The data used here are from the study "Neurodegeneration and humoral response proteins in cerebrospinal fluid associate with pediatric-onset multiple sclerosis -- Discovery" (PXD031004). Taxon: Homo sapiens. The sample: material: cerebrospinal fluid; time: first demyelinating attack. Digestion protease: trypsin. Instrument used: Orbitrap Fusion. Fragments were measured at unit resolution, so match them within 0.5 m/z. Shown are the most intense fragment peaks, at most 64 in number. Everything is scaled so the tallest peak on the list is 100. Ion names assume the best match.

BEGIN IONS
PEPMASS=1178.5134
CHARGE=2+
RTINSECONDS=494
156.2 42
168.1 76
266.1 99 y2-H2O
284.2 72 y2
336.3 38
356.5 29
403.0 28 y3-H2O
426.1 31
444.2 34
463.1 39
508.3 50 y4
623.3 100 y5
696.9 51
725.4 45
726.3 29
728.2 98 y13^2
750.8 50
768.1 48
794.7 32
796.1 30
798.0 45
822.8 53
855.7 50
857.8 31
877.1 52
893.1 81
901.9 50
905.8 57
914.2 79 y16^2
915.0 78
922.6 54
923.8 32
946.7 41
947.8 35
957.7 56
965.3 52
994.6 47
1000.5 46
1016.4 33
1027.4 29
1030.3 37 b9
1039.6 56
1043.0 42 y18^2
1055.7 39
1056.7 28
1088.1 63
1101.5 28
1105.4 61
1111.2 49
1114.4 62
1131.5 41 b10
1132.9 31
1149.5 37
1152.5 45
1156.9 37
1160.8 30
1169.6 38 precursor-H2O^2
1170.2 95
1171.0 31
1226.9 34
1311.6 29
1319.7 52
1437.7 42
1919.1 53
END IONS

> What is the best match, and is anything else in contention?
AEAEENEKETAVSTEDDSHHK - very strong

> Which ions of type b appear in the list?
b9 and b10.

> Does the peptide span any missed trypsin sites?
1, namely after K8.

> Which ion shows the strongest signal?
Identity of m/z 623.3: y5 - the last 5 residues (DSHHK), charge 1+.

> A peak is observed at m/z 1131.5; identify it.
The annotation at m/z 1131.5 is b10, which stands for the first 10 residues (AEAEENEKET), charge 1+.